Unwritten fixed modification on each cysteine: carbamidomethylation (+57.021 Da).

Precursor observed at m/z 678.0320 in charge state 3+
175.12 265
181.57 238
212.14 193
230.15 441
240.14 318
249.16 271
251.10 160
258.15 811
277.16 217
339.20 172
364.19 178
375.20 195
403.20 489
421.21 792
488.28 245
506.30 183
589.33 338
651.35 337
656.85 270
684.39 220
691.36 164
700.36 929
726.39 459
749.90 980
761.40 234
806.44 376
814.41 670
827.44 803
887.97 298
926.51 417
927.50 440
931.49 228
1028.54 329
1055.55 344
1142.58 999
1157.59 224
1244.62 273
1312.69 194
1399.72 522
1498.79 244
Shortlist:
1) K(+42.01)SYIVSK(+42.01)SEVTHTLAER (0.90)
Modifications: acetylation on K1 and acetylation on K7 | Theoretical neutral mass: 2031.0637 Da | Mass error: +5.2 ppm | Explained intensity: 77% | Backbone bonds with an ion: 15 of 16 | Taxon: Saccharomyces cerevisiae | Measured neutral mass: 2031.074 Da | Order taken from the database: A15-E16
Peak annotations:
| m/z | ion |
|---|---|
| 175.12 | y1 +R |
| 375.20 | y3 +AE |
| 488.28 | y4 +L |
| 589.33 | y5 +T |
| 726.39 | y6 +H |
| 827.44 | y7 +T |
| 926.51 | y8 +V |
| 1055.55 | y9 +E |
| 1142.58 | y10 +S |
| 1312.69 | y11 +K(+42.01) |
| 656.85 | y11^2 |
| 1399.72 | y12 +S |
| 700.36 | y12^2 |
| 1498.79 | y13 +V |
| 749.90 | y13^2 |
| 806.44 | y14^2 +I |
| 887.97 | y15^2 +Y |
| 931.49 | y16^2 +S |
| 258.15 | b2 +K(+42.01)S |
| 421.21 | b3 +Y |
| 691.36 | y12-18^2 |
| 240.14 | b2-18 |
| 403.20 | b3-18 |
| 230.15 | a2 |
| 249.16 | internal YI-28 |
| 251.10 | internal SY |
| 277.16 | internal YI |
| 364.19 | internal SYI |

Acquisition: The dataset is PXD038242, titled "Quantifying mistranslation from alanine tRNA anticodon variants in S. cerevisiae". This sample is of Saccharomyces cerevisiae origin. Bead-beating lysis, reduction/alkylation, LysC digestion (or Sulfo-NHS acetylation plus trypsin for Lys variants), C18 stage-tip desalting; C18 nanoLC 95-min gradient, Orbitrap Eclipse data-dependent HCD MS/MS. The sample: material: cells; medium: medium lacking leucine and uracil. Cleavage enzyme: trypsin. The spectra come from Orbitrap Eclipse, and fragmentation was by HCD.